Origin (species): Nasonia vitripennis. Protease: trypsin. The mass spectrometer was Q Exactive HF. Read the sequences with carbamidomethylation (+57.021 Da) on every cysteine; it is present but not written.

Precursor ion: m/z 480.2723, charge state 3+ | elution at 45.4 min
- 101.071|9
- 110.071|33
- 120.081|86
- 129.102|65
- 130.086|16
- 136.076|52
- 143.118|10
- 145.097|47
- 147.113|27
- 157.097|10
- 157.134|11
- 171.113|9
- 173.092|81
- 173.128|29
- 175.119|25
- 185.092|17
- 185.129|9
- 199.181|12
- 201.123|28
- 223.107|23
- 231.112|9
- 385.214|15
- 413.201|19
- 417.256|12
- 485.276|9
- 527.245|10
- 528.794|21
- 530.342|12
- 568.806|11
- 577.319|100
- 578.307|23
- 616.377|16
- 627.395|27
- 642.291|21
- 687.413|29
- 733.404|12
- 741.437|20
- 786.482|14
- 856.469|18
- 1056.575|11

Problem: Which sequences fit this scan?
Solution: TAIPSLDNPINKR
Reliability: 0.99

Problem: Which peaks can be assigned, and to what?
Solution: y1 at 175.119, y3 at 417.256, y4 at 530.342, y5 at 627.395, y6 at 741.437, y7 at 856.469, y8 2+ at 485.276, y9 at 1056.575, y9 2+ at 528.794, y10 2+ at 577.319, y10 3+ at 385.214, b2 at 173.092, y10-NH3 2+ at 568.806, a2 at 145.097, int(PSLD) at 413.201, int(PSLDN) at 527.245